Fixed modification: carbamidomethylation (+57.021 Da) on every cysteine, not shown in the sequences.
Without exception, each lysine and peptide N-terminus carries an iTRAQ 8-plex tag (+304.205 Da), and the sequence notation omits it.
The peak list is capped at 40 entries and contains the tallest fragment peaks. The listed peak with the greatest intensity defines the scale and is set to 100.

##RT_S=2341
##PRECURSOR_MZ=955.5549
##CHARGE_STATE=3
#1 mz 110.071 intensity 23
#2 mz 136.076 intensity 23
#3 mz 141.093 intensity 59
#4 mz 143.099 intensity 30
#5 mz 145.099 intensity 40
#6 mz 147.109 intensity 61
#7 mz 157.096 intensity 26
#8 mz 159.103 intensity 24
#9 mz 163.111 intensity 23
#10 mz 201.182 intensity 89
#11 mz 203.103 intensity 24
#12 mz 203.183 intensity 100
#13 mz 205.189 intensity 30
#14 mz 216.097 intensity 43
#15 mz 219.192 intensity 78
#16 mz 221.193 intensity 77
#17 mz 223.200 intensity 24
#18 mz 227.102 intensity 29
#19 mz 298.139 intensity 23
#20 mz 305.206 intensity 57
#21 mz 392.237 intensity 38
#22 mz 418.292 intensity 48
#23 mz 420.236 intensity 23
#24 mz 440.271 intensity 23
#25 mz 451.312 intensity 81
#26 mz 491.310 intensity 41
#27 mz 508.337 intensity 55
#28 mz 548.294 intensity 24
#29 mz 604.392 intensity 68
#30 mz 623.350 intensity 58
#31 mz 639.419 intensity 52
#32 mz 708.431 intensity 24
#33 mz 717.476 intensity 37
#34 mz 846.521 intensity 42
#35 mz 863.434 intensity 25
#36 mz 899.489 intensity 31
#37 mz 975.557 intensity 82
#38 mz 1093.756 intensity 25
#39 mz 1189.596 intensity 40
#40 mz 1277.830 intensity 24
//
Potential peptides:
1. SVILEEPEAADEPSPLKK, probability 0.90
Modified residues: only the fixed ones | Chemical formula: C107[13C]21H214N29[15N]3O40 | Calculated mass: 2863.6311 Da | Bond coverage: 8 of 17 | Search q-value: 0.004 | Protein: Endothelin-converting enzyme 1 (C7M84_021305, A0A3R7LPK0) | Residues: 177-194 | Peptide ends: one end was not made by the enzyme | Residues the ladder does not order: S1-V2, P7-E12, P13-S14, P15-K17
Annotation: 298.139: int PEA, 451.312: y1, 491.310: b2, 604.392: b3, 639.419: y6(2+), 717.476: b4, 846.521: b5, 975.557: b6, 1093.756: y4, 1277.830: y6

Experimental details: In terms of species, the sample is from Penaeus vannamei. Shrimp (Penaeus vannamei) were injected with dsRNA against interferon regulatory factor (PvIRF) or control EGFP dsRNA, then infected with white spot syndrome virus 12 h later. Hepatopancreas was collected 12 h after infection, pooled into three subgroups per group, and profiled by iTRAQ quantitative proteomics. Sample conditions: material: hepatopancreas; treatment: white spot syndrome virus infection; time: 12 h post infection. The digesting enzyme was trypsin. MS instrument: Q Exactive HF.